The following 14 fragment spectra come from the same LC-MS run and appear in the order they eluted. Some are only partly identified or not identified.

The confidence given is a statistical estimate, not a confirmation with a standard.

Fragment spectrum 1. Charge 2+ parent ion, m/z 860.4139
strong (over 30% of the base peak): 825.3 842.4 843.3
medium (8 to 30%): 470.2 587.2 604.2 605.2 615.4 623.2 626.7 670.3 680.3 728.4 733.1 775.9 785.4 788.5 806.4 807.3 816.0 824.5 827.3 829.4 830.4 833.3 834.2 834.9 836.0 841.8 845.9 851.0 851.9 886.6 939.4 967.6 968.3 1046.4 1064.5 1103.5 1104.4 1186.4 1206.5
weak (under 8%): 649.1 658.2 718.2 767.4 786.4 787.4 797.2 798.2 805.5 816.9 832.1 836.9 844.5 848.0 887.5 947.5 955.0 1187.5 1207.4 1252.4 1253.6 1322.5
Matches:
1. APTQDC[+57.0215]C[+57.0215]TGLQQVLK at M+1 (secure)
Assigned peaks:
615.4: y5+
728.4: y6+
785.4: y7+
886.6: y8+
1046.4: y9+
1206.5: y10+
775.9: y13++
824.5: y14++
833.3: b7+
1104.4: b10+
851.0: precursor-H2O++
786.4: y7+ isotope
834.2: b7+ isotope
1207.4: y10+ isotope

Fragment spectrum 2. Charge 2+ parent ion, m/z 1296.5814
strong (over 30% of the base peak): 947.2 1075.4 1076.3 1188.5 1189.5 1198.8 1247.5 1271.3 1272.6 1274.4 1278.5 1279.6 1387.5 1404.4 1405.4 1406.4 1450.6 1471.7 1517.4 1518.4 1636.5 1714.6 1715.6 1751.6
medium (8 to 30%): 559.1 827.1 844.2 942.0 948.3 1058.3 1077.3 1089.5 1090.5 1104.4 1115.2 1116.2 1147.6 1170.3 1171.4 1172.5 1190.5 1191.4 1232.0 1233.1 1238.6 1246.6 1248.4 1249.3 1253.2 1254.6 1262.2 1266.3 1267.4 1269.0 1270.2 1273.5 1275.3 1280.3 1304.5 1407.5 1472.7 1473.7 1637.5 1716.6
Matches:
1. VPGYGLC[+57.0215]TNIINGGVEC[+57.0215]GGN[+0.9840]GPDDR (uncertain)
2. VPGYGLC[+57.0215]TNIIN[+0.9840]GGVEC[+57.0215]GGNGPDDR (outside chance)
Assigned peaks for the first candidate:
559.1: y5+
1233.1: y12+
1404.4: y14+
1517.4: y15+
1198.8: y23++
1247.5: y24++
1075.4: b10+
1188.5: b11+
1058.3: b10-NH3+
1170.3: b11-H2O+ or y22++
1189.5: b11+ isotope
1405.4: y14+ isotope
1518.4: y15+ isotope

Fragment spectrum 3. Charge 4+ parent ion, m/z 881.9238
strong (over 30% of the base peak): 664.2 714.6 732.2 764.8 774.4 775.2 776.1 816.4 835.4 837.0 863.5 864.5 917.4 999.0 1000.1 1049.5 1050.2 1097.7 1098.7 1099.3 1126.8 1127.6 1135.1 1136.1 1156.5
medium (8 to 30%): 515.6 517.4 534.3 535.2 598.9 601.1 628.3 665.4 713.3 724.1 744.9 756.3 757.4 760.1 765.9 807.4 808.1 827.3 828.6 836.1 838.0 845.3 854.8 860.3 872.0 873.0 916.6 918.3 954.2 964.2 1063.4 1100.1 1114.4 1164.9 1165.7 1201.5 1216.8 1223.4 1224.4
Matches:
1. AAEANKENLAALMVTYPSTHGVYEEGIDEIC[+57.0215]K at M+1 (secure)
Assigned peaks:
664.2: y5+
628.3: y10++
917.4: y16++
999.0: y17++
1049.5: y18++
1099.3: y19++
1164.9: y20++
598.9: b12++
1135.1: b22++
1216.8: b23++
665.4: y5+ isotope

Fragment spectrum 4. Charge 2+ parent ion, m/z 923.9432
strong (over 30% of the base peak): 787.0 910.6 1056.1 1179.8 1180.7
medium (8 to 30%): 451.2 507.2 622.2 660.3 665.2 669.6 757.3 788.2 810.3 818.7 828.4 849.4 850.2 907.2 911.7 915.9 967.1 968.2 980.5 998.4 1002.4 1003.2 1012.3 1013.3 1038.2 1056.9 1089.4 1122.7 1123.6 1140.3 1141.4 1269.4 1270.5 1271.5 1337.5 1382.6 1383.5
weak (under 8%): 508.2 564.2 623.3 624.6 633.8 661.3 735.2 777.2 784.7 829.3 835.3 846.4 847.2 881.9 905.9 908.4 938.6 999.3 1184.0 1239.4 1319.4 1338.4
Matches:
1. MYGLIEQYNLN[+0.9840]GQFR (probable)
2. MYGLIEQYNLNGQ[+0.9840]FR (outside chance)
Precursor error: -0.1 ppm
Assigned peaks for the first candidate:
507.2: y4+
622.2: y5+
735.2: y6+
849.4: y7+
1012.3: y8+
1140.3: y9+
1269.4: y10+
1382.6: y11+
835.3: b7+
998.4: b8+
508.2: y4+ isotope
623.3: y5+ isotope
999.3: b8+ isotope
1013.3: y8+ isotope
1141.4: y9+ isotope
1383.5: y11+ isotope

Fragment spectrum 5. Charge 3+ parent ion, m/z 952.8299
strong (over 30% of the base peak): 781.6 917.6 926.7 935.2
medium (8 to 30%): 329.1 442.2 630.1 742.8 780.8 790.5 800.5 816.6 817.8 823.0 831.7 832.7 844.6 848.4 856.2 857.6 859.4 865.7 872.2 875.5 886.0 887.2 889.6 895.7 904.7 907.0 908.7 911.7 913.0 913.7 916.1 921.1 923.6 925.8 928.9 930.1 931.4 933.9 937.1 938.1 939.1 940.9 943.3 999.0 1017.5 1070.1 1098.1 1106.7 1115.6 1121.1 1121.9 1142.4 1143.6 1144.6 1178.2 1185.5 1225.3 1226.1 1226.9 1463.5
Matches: no peptide assigned

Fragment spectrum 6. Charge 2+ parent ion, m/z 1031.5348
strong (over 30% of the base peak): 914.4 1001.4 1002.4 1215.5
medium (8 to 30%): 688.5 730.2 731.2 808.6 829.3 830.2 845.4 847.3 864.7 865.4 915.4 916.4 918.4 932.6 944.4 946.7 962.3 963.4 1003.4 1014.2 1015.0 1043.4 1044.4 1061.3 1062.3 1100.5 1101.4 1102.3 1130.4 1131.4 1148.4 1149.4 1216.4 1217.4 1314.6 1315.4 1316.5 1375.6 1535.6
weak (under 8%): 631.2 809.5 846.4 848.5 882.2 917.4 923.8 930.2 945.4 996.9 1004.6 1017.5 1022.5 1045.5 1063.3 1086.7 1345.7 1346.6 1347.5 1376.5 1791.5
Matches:
1. VVTIDGYVDVSPN[+0.9840]EEALLK (favoured)
Assigned peaks:
914.4: y8+
1001.4: y9+
1100.5: y10+
1215.5: y11+
1314.6: y12+
932.6: y17++
847.3: b8+
962.3: b9+
1061.3: b10+
1148.4: b11+
730.2: b7-H2O+
829.3: b8-H2O+
944.4: b9-H2O+
1043.4: b10-H2O+
1130.4: b11-H2O+
1022.5: precursor-H2O++
731.2: b7-H2O+ isotope
830.2: b8-H2O+ isotope
915.4: y8+ isotope
963.4: b9+ isotope
1002.4: y9+ isotope
1044.4: b10-H2O+ isotope
1062.3: b10+ isotope
1101.4: y10+ isotope
1131.4: b11-H2O+ isotope
1216.4: y11+ isotope
1315.4: y12+ isotope

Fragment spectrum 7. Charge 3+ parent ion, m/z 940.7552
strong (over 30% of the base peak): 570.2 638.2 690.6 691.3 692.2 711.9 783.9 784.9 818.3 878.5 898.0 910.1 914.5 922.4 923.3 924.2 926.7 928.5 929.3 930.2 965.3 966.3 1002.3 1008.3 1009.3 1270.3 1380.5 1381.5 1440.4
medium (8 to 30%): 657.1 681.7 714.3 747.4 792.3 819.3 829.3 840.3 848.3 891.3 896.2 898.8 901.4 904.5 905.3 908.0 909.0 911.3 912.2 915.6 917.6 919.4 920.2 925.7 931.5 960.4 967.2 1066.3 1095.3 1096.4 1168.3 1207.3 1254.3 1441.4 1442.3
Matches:
1. MM[+15.9949]EEPLAFTSTWPSTSPATTN[+0.9840]GGYAR (uncertain)
2. M[+15.9949]MEEPLAFTSTWPSTSPATTN[+0.9840]GGYAR (outside chance)
Assigned peaks for the first candidate:
638.2: y6+
840.3: y8+
911.3: y9+
1008.3: y10+
1095.3: y11+
1380.5: y14+
691.3: y14++
783.9: y15++
928.5: y18++
1002.3: y19++
1207.3: y23++
818.3: b7+
965.3: b8+
1066.3: b9+
1254.3: b11+
1440.4: b12+
681.7: y14-H2O++
919.4: y18-H2O++
898.0: b16-H2O++
966.3: b8+ isotope
1441.4: b12+ isotope

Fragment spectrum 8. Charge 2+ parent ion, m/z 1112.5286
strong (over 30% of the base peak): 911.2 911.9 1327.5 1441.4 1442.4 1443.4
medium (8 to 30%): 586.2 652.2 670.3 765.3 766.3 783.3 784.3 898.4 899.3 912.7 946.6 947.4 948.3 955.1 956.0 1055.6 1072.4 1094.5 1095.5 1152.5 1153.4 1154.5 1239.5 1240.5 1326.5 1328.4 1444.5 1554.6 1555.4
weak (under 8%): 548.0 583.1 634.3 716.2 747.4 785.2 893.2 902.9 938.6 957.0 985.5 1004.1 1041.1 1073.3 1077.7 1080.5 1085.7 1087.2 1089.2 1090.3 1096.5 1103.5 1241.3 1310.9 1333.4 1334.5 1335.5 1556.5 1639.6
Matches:
1. LSDSPGLIN[+0.9840]SSPYEEGWMIK (probable)
Precursor error: +0.9 ppm
Assigned peaks:
634.3: y5+
1152.5: y9+
1239.5: y10+
1326.5: y11+
1441.4: y12+
1554.6: y13+
911.2: y16++
955.1: y17++
670.3: b7+
783.3: b8+
898.4: b9+
985.5: b10+
1072.4: b11+
652.2: b7-H2O+
765.3: b8-H2O+
1103.5: precursor-H2O++
766.3: b8-H2O+ isotope
899.3: b9+ isotope
1073.3: b11+ isotope
1153.4: y9+ isotope
1240.5: y10+ isotope
1442.4: y12+ isotope

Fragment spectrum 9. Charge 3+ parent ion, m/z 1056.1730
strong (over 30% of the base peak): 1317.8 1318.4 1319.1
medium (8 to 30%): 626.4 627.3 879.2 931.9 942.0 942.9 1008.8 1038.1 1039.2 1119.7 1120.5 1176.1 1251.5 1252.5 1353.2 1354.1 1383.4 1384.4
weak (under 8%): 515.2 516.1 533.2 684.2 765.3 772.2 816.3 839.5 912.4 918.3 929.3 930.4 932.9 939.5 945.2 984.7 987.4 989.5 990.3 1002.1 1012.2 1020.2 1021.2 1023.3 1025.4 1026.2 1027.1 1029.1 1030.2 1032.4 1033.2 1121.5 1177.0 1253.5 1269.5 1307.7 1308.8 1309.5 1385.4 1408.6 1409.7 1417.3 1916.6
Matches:
1. FSVQAPGEIPYN[+0.9840]GIYYDPPDEEKYVFK (probable)
Precursor error: +3.6 ppm
Assigned peaks:
1251.5: y10+
626.4: y10++
765.3: y12++
931.9: y15++
989.5: y16++
1119.7: y18++
1176.1: y19++
1317.8: y22++
1353.2: y23++
1417.3: y24++
945.2: y24+++
533.2: b5+
816.3: b8+
929.3: b9+
515.2: b5-H2O+
912.4: b9-NH3+
1252.5: y10+ isotope

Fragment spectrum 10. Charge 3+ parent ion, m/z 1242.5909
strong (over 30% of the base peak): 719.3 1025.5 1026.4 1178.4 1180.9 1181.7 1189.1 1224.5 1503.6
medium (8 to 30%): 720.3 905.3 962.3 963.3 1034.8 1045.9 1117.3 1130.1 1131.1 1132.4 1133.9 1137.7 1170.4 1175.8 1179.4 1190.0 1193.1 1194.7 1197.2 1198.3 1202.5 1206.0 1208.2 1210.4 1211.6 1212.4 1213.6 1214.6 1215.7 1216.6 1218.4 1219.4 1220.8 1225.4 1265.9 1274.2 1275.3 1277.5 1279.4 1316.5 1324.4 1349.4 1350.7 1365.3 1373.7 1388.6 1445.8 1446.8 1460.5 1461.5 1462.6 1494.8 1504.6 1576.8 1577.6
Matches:
1. TTIQEFNDESAEPLADKMENLAVSEGGEPSFAGLK at M+1 (probable)
Assigned peaks:
719.3: y7+
905.3: y9+
962.3: y10+
1178.4: y12+
1277.5: y13+
1461.5: y15+
1180.9: y23++
1388.6: y27++
1576.8: y30++
1189.1: b21++
1224.5: b22++
1274.2: b23++
1218.4: b11-H2O+
1132.4: b20++ or y22++
1503.6: b28++ or y29++
1179.4: y12+ isotope

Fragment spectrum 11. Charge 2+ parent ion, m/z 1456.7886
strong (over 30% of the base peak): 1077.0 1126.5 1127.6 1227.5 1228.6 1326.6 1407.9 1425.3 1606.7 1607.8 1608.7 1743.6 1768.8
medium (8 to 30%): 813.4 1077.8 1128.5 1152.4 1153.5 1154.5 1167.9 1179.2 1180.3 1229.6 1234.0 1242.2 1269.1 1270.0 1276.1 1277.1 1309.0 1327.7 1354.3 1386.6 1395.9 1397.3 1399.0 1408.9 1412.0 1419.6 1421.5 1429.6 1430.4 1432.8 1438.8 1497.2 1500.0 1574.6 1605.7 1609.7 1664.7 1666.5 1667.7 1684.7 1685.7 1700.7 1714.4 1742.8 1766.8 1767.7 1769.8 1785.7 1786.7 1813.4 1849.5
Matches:
1. FLEGIIGTPQITDSIVTPENVEILGQK at M+1 (uncertain)
Assigned peaks:
1126.5: y10+
1227.5: y11+
1326.6: y12+
1742.8: y16+
1684.7: b16+
1785.7: b17+
813.4: b8-H2O+
1152.4: b11-NH3+
1127.6: y10+ isotope
1228.6: y11+ isotope
1327.7: y12+ isotope
1786.7: b17+ isotope

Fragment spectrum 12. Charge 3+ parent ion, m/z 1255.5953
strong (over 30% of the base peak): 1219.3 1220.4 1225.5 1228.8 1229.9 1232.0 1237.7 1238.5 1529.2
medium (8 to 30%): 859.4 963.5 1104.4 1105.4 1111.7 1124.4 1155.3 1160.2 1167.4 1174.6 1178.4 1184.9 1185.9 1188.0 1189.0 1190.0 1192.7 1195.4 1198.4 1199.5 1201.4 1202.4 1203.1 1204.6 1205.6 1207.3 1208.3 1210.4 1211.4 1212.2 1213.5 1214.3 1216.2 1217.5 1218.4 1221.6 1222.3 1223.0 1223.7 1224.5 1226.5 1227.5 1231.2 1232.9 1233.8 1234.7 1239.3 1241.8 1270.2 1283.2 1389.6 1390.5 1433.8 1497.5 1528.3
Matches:
1. NYPDPQALSDALTDLFDGLNNVAVDPN[+0.9840]GGGFAAGQTK at M+1 (outside chance)
2. N[+0.9840]YPDPQALSDALTDLFDGLNNVAVDPNGGGFAAGQTK at M+1 (outside chance)
3. NYPDPQALSDALTDLFDGLN[+0.9840]NVAVDPNGGGFAAGQTK at M+1 (outside chance)
4. NYPDPQALSDALTDLFDGLNN[+0.9840]VAVDPNGGGFAAGQTK at M+1 (outside chance)
Assigned peaks for the first candidate:
1220.4: y13+
859.4: y18++
1389.6: y28++
1221.6: y13+ isotope

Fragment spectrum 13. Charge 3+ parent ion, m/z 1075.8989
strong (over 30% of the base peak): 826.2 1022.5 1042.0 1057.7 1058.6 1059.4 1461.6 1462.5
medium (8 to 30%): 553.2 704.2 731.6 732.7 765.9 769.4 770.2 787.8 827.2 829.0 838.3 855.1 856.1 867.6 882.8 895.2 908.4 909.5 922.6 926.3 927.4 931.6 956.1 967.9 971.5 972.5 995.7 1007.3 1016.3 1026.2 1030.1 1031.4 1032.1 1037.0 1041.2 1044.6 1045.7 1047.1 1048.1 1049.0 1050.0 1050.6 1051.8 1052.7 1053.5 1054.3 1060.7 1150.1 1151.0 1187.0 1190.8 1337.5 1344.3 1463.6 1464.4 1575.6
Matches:
1. SQPLGTISAAPWGSALILPISYTYIAMMGSK at M+1 (uncertain)
Assigned peaks:
553.2: y5+
1461.6: y13+
731.6: y13++
1150.1: y21++
769.4: b16++
826.2: b17++
882.8: b18++
1031.4: b21++
908.4: b10-H2O+
909.5: b10-NH3+
1022.5: b21-H2O++

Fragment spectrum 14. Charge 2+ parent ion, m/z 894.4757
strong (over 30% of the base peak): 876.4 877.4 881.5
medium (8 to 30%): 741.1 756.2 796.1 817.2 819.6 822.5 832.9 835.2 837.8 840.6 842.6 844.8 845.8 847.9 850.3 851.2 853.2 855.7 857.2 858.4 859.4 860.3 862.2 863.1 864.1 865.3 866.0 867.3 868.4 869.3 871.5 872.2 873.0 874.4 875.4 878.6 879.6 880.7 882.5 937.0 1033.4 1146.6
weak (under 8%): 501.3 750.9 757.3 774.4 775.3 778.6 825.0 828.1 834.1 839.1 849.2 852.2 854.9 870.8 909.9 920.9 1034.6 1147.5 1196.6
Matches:
1. N[+0.9840]GESGPVLLDVLEGFLK (outside chance)
2. LSGNEQKLYEHVRSK (outside chance)
Assigned peaks for the first candidate:
1033.4: y9+
1146.6: y10+
868.4: b9+
850.3: b9-H2O+
1034.6: y9+ isotope
1147.5: y10+ isotope

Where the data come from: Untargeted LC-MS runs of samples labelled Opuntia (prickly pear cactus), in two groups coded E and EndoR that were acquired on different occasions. The digesting enzyme was trypsin. Ion dissociation was performed by CID. MS2 resolution: low (0.5 m/z tolerance).